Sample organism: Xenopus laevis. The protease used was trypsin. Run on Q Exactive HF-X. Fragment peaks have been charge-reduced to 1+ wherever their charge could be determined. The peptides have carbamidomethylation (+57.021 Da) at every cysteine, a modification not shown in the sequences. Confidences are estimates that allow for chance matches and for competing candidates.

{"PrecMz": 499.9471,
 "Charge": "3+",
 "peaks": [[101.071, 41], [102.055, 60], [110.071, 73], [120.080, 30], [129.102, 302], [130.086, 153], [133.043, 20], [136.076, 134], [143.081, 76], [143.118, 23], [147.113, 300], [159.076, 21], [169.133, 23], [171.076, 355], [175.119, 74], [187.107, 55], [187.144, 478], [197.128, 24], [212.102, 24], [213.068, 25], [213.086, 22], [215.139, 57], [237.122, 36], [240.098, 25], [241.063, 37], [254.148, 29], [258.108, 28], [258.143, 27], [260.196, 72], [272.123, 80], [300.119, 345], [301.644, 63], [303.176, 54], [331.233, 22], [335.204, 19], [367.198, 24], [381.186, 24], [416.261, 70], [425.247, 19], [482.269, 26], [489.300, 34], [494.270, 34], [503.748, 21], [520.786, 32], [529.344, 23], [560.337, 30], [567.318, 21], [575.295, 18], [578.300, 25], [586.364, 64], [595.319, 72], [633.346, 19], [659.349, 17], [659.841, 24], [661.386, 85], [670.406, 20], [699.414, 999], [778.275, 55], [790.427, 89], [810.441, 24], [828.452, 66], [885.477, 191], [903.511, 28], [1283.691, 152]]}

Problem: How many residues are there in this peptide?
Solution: Number of residues: 14.

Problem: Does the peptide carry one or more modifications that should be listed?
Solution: No modification to report.

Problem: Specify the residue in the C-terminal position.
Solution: Lysine [K].

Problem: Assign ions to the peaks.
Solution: 147.11 (y1 +K), 260.20 (y2 +I), 331.23 (y3 +A), 489.30 (y5 +GT), 560.34 (y6 +A), 661.39 (y7 +T), 790.43 (y8 +E), 903.51 (y9 +L), 520.79 (y10^2+ +H), 578.30 (y11^2+ +D), 1283.69 (y12 +K), 215.14 (b2 +TI), 595.32 (b5 +KDH), 129.10 (y1-18), 130.09 (y1-17), 633.35 (y12-18^2+), 197.13 (b2-18), 575.30 (b11-18^2+), 187.14 (a2), 494.27 (precursor-17^3+), 381.19 (KDH internal), 102.06 (imm E), 110.07 (imm H)

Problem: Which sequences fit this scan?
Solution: TIKDHLETAGTAIK
Chance of being right: 99%

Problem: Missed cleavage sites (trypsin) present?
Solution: After K3; 1 in total.

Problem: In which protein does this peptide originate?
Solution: Apolipoprotein C-I (apoc1.L, A0A1L8FN76), residues 31 to 44; number of other genes with the same peptide: 1.

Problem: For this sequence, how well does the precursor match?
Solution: Compared with the calculated m/z (499.9472), the error amounts to -0.3 ppm.

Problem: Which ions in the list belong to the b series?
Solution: b2 and b5.